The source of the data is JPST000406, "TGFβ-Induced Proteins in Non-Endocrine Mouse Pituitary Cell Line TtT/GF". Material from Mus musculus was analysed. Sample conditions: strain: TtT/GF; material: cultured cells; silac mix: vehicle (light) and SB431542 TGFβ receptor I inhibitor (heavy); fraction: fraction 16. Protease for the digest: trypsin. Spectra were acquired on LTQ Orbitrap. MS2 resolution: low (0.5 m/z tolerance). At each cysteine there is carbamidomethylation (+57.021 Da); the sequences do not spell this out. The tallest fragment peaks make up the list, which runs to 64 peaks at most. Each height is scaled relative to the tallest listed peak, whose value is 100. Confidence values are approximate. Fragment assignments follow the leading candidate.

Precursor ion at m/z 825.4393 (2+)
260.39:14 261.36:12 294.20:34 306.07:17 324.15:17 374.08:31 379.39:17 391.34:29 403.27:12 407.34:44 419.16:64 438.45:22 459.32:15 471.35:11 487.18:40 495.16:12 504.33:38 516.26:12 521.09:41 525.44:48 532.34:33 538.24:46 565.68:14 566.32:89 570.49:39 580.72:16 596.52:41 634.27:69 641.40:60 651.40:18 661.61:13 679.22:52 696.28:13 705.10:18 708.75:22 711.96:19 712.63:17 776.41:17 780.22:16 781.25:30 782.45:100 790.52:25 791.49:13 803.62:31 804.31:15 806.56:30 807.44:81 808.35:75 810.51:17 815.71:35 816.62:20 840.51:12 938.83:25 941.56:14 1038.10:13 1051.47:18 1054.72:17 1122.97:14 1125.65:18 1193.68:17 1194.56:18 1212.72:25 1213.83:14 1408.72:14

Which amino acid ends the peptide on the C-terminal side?
Arginine (R)

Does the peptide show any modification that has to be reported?
Yes. Modification entry: a heavy SILAC label on R15.

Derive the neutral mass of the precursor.
1648.864 Da, found by subtracting 1.00728 from the m/z and multiplying the difference by 2.

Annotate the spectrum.
  438.45 y3
  525.44 y4
  596.52 y5
  705.10 y13 2+
  810.51 y7
  840.51 b8
  941.56 b9
  1051.47 y9
  1054.72 b10
  1125.65 b11
  1193.68 y11
  1194.56 b12-H2O
  1212.72 b12
  1213.83 b12 isotope
  1408.72 y13

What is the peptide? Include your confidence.
1) LQQSAALQTLASCPR(+6) 0.99

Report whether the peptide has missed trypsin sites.
No missed cleavages.